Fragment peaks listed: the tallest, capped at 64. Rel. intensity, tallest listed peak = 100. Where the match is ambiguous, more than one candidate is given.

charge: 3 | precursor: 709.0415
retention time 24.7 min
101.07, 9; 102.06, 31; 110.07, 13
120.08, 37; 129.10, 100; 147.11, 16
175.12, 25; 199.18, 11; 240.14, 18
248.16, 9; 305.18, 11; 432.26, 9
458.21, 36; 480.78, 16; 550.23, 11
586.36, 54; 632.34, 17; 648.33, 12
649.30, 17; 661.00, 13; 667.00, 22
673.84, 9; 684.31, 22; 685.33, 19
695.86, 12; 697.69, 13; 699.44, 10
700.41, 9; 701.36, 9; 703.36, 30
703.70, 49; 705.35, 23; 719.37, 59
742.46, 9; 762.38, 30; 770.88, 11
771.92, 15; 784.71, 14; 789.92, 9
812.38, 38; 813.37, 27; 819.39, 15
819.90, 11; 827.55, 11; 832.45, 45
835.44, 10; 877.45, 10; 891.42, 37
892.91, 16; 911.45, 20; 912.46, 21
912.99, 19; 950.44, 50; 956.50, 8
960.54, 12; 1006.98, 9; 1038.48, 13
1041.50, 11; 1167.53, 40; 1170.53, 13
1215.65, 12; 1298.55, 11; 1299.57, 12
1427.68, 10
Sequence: RWDPEQVEEEKIPALGTK
Match probability: 99%
Modifications: none | Chemical formula: C94H149N25O31 | Theoretical neutral mass: 2124.0851 Da | Error: +8.2 ppm | Matched intensity: 36% | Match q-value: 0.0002 | Organism: Acididesulfobacillus acetoxydans | Neutral mass: 2124.103 Da
Explained peaks:
Imm-Q: 101.07
Imm-E: 102.06
y1-18: 129.10
y1: 147.11
y2: 248.16
y3: 305.18
b3: 458.21
y6: 586.36
b5: 684.31
y7: 699.44
precursor-17^3: 703.36
precursor-17^3+i: 703.70
b6: 812.38
y8: 827.55
b7: 911.45
b7+i: 912.46
b10: 1298.55
Likely co-fragmented peptide: RYDDVLEFEKLSAEERK [z=3] - y3 432.26, b4 550.23, y5 632.34, b5 649.30, y6 719.37, b6 762.38, y7 832.45

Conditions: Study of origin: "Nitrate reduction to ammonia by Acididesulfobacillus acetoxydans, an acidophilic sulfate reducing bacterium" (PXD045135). The sample analysed here came from Acididesulfobacillus acetoxydans. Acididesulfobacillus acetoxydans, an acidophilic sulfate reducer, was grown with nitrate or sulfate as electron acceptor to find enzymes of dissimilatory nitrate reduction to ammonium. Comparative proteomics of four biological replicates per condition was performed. The sample: strain: DSM 29876; material: cells; medium: anoxic basal medium with glycerol and yeast extract; time: mid-exponential phase; treatment: sulfate as electron acceptor (20 mM sulfate). Enzymatic digestion was performed using trypsin. These are HCD spectra acquired on Orbitrap Exploris 480.